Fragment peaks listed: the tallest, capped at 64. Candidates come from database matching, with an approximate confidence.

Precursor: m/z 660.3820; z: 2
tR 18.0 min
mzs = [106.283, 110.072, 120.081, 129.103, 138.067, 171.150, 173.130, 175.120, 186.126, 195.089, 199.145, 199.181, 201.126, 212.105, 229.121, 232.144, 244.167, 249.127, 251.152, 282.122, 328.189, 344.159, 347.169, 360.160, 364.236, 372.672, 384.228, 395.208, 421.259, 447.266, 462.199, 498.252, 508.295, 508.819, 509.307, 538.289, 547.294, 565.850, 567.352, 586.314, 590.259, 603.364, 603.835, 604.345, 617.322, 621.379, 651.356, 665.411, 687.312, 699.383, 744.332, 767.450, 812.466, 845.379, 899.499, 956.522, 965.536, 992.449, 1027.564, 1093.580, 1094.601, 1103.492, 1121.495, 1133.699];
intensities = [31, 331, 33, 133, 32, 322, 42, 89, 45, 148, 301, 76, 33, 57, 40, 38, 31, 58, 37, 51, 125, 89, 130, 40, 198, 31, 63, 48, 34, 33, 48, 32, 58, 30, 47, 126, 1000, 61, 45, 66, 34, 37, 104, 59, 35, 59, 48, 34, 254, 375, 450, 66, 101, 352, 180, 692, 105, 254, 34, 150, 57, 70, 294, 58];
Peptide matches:
* ILHGSLPLQEGR | firm, 99%
PTMs: none
Theoretical neutral mass: 1318.7357 Da
Precursor mass error: +10.4 ppm
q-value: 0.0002
Protein match: Cell division ATP-binding protein FtsE (C3Y92_00315, A0A4P6HH22)
Protein positions: 46-57
Observed mass: 1318.749 Da
Peak annotations:
y10(2+)	547.294
y9	956.522
y6	699.383
imm H	110.072
b3	364.236
y8	899.499
y10	1093.580
int HG	195.089
y10-18(2+)	538.289
y11(2+)	603.835
y7	812.466
y1	175.120
y3-17	344.159
a2	199.181
b6	621.379
b5	508.295
int HGS	282.122
int LHGS	395.208
int SL-28	173.130
y2	232.144
int LH	251.152
b6-18	603.364
b4	421.259
int SL	201.126
Probably co-isolated: VVEFTGPGADGDR [z=2] - b2 199.145, b3 328.189, y3 347.169, y4 462.199, y6 590.259, y7 687.312, y8 744.332, y9 845.379, y10 992.449, y11 1121.495

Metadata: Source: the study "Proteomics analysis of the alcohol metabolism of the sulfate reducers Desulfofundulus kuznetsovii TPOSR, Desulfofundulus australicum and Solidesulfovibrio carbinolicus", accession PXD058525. Sample conditions: material: cells; genotype: wild type; treatment: electron donor: ethanol; dose: 20 mM; medium: sulfate basal medium with cobalt and vitamin B12; time: mid-exponential phase. The digest was prepared with trypsin. Run on Orbitrap Exploris 480, fragmented with HCD.